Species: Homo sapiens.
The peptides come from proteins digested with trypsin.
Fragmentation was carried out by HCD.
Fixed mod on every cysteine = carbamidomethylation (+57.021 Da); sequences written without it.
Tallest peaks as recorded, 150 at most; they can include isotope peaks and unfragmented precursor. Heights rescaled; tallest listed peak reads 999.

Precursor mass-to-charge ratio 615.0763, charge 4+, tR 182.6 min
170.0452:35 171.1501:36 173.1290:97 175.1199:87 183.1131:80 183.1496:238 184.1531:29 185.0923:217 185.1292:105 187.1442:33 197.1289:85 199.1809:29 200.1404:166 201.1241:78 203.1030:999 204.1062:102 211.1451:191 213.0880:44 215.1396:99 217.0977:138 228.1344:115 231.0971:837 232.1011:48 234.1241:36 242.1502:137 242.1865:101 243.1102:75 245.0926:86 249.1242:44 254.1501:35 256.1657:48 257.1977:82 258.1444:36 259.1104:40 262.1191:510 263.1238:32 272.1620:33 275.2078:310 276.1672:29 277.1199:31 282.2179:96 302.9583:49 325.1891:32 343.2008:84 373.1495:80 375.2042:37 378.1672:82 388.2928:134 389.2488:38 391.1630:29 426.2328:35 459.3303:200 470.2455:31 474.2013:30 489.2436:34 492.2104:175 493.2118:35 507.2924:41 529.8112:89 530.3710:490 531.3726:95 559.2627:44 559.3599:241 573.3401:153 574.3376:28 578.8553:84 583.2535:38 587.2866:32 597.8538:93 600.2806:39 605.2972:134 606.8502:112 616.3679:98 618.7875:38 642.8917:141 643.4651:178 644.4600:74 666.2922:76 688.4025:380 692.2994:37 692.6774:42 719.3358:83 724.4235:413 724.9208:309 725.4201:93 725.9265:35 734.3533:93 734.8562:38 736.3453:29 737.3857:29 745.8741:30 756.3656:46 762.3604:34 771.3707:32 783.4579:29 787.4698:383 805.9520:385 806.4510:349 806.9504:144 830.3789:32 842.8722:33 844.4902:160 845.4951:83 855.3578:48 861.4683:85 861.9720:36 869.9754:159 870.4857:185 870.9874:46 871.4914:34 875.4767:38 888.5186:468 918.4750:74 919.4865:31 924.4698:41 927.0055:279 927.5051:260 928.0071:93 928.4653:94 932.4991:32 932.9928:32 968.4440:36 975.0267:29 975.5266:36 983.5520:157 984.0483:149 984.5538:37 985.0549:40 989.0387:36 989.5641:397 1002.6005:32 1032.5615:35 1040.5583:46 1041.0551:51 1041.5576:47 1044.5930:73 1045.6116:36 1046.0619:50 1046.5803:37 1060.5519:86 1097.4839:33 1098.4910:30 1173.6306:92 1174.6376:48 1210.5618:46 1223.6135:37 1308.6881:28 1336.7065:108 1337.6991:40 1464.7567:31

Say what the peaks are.
int. LA 185.1292 | int. NL-CO 200.1404 | a2 203.1030 | a2 13C 204.1062 | b2-H2O 213.0880 | int. NL 228.1344 | b2 231.0971 | b2 13C 232.1011 | int. FN-CO 234.1241 | int. IK 242.1865 | int. NQ 243.1102 | int. EF-CO 249.1242 | int. LAA 256.1657 | y2-H2O 257.1977 | int. EF-H2O 259.1104 | int. FN 262.1191 | int. FN 13C 263.1238 | y2 275.2078 | int. EF 277.1199 | int. EFN-H2O 373.1495 | int. FNL 375.2042 | b3 378.1672 | y3 388.2928 | int. EFN 391.1630 | y4 459.3303 | b4-H2O 474.2013 | int. FNLN 489.2436 | b4 492.2104 | b4 13C 493.2118 | y5 530.3710 | y5 13C 531.3726 | y10^2 578.8553 | int. QYYQ 583.2535 | b5-H2O 587.2866 | b5 605.2972 | y11^2 642.8917 | b6 719.3358 | y12^2 724.4235 | y12^2 13C 724.9208 | y12^2 13C2 725.4201 | y12^2 13C3 725.9265 | y13^2 805.9520 | y13^2 13C 806.4510 | y13^2 13C2 806.9504 | b7-NH3 830.3789 | b13-NH3^2 842.8722 | y14-NH3^2 861.4683 | y14-NH3^2 13C 861.9720 | y14^2 869.9754 | y15-NH3^2 918.4750 | y15^2 927.0055 | y15^2 13C 927.5051 | y15^2 13C2 928.0071 | y16-NH3^2 975.0267 | y16-NH3^2 13C 975.5266 | y16^2 983.5520 | y16^2 13C 984.0483 | y16^2 13C2 984.5538 | y16^2 13C3 985.0549 | y17^2 1040.5583 | y17^2 13C 1041.0551 | y17^2 13C2 1041.5576

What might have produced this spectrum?
* TEFNLNQYYQRDELLAAIKK (99%)

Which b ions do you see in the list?
b2, b3, b4, b5 and b6.